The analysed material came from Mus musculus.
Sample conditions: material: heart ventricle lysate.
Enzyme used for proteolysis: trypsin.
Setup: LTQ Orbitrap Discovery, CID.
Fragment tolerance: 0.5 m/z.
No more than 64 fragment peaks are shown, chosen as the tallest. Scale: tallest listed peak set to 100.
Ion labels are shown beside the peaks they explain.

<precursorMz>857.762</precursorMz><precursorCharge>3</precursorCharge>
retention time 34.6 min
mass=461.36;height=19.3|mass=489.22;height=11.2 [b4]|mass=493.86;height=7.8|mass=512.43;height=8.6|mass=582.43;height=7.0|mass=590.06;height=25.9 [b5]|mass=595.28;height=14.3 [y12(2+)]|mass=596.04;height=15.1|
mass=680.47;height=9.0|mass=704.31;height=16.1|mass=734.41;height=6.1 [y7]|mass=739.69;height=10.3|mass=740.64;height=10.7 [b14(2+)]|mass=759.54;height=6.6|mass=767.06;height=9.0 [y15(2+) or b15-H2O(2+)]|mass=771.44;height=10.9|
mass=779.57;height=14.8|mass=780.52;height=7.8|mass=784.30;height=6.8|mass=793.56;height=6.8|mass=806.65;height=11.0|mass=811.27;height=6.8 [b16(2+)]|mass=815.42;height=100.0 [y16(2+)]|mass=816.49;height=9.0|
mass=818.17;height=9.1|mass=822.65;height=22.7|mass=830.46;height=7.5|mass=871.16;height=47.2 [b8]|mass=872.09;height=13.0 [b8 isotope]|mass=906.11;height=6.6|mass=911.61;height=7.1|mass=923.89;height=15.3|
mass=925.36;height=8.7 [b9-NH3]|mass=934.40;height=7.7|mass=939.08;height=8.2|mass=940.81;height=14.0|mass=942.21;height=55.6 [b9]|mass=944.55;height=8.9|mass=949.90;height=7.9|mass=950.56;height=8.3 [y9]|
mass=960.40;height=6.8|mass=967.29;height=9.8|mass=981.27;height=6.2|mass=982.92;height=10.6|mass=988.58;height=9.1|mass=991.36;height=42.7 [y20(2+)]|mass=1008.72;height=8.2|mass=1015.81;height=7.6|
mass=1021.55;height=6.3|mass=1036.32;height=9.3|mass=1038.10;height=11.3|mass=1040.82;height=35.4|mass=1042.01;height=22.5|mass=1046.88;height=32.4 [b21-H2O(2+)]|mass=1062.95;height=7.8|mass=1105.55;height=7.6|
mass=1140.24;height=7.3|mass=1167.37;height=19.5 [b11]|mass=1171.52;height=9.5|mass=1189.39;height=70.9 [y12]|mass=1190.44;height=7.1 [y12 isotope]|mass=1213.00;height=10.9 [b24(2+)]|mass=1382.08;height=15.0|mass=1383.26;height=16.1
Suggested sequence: (+57.02)-DSTQTPAIAPQSQPAATDSSVSVQK - 0.35